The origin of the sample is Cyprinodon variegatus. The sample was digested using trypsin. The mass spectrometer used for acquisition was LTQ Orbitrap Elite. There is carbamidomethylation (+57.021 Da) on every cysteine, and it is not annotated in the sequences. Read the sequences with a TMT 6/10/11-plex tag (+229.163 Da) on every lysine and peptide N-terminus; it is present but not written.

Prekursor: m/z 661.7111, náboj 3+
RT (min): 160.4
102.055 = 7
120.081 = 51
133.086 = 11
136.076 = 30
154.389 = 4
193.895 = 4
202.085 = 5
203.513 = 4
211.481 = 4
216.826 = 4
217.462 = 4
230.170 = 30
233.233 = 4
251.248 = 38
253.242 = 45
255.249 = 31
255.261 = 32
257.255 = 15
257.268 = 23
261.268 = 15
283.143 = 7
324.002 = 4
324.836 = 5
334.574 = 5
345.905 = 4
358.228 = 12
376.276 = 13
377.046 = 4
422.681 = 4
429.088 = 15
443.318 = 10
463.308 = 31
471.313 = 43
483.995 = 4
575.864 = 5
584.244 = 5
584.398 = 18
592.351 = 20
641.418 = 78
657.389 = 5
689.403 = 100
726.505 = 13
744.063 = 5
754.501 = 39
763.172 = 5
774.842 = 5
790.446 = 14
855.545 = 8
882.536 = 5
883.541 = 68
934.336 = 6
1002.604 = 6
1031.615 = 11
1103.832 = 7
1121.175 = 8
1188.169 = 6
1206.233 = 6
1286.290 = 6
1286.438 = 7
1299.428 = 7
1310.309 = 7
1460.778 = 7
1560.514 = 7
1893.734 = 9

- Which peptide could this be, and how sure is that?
  * AGLLGLEFYTPESK - 0.99

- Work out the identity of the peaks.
  376.276 [y1], 463.308 [y2], 592.351 [y3], 689.403 [y4], 790.446 [y5], 358.228 [b2], 471.313 [b3], 584.398 [b4], 641.418 [b5], 754.501 [b6], 883.541 [b7], 443.318 [a3], 726.505 [a6], 855.545 [a7], 102.055 [immonium E], 120.081 [immonium F], 136.076 [immonium Y], 230.170 [tag ion]

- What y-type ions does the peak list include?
  y1, y2, y3, y4 and y5.

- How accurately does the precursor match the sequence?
  The deviation from the calculated m/z of 661.7116 is -0.8 ppm.

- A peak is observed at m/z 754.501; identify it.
  m/z 754.501: b6, the first 6 residues (AGLLGL), charge 1+.